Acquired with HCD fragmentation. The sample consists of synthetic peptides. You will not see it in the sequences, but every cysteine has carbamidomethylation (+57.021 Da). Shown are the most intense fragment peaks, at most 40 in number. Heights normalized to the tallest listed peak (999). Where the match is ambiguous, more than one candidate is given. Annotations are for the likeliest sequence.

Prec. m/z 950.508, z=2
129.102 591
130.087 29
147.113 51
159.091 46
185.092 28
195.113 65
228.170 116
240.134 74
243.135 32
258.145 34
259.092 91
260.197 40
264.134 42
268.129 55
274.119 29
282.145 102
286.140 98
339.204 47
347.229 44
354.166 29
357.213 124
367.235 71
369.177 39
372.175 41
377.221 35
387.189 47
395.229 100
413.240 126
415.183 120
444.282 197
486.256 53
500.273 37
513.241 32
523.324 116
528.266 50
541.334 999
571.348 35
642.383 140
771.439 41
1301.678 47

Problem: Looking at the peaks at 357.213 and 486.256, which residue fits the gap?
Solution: Spacing 129.043 -> glutamate (E), residue mass 129.043.

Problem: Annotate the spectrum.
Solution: 147.11 is y1; 260.20 is y2; 347.23 is y3; 444.28 is y4; 541.33 is y5; 642.38 is y6; 1301.68 is y12; 228.17 is b2; 357.21 is b3; 486.26 is b4; 129.10 is y1-H2O; 130.09 is y1-NH3; 523.32 is y5-H2O; 339.20 is b3-H2O; 185.09 is int(PS); 195.11 is int(PP); 240.13 is int(KE-H2O); 243.14 is int(EI); 258.15 is int(KE); 259.09 is int(EE); 264.13 is int(PPS-H2O); 274.12 is int(SW); 282.15 is int(PPS); 354.17 is int(EEI-H2O); 369.18 is int(KEE-H2O); 372.18 is int(EEI); 387.19 is int(KEE); 395.23 is int(PPSI); 500.27 is int(KEEI); 159.09 is imm W

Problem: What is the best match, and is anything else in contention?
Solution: VKEEIGSSWIETPPSIK
Reliability: 99%